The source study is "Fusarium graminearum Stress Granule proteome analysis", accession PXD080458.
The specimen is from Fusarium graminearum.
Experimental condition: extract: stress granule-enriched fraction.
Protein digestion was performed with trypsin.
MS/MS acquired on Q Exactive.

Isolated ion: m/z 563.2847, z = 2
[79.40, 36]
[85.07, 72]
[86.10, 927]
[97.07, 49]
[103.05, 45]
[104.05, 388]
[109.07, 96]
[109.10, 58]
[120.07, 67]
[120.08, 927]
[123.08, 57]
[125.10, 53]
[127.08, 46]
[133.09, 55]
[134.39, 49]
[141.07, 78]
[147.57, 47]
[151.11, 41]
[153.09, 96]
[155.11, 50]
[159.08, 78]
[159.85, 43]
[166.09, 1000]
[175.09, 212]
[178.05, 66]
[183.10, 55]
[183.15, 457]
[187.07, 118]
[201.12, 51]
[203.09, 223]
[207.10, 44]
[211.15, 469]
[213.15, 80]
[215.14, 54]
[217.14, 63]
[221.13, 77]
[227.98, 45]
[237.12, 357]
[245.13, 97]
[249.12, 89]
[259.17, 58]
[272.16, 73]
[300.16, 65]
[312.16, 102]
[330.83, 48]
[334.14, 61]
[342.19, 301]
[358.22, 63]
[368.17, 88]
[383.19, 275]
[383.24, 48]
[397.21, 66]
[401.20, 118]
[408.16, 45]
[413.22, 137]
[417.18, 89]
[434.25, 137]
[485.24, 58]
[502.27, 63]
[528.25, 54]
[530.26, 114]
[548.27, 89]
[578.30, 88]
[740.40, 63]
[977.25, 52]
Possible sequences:
1. ADITFPIMAF - 99%
Mods: none | Mass error: -2.5 ppm | Share of listed intensity explained: 76% | Backbone bonds with an ion: 7 of 9 | Protein match: L-arabinitol 4-dehydrogenase (FUG_LOCUS170333, A0A4E9EC84) | Residues: 318-327 | Specificity: one end was not made by the enzyme | Order not shown by the fragments: A1-D2, P6-I7
Fragment assignments: 86.10 = imm(L/I) | 104.05 = imm(M) | 120.08 = imm(F) | 159.08 = a2 | 166.09 = y1 | 175.09 = internal-MA-CO | 183.15 = internal-PI-CO | 187.07 = b2 | 203.09 = internal-MA | 211.15 = internal-PI | 215.14 = internal-IT | 217.14 = internal-FP-CO | 221.13 = internal-TF-CO | 237.12 = y2 | 245.13 = internal-FP | 249.12 = internal-TF | 272.16 = a3 | 300.16 = b3 | 342.19 = internal-PIM | 358.22 = internal-FPI | 368.17 = y3 | 383.19 = b4-H2O | 401.20 = b4 | 413.22 = internal-PIMA | 530.26 = b5-H2O | 548.27 = b5 | 578.30 = y5 | 740.40 = b7-H2O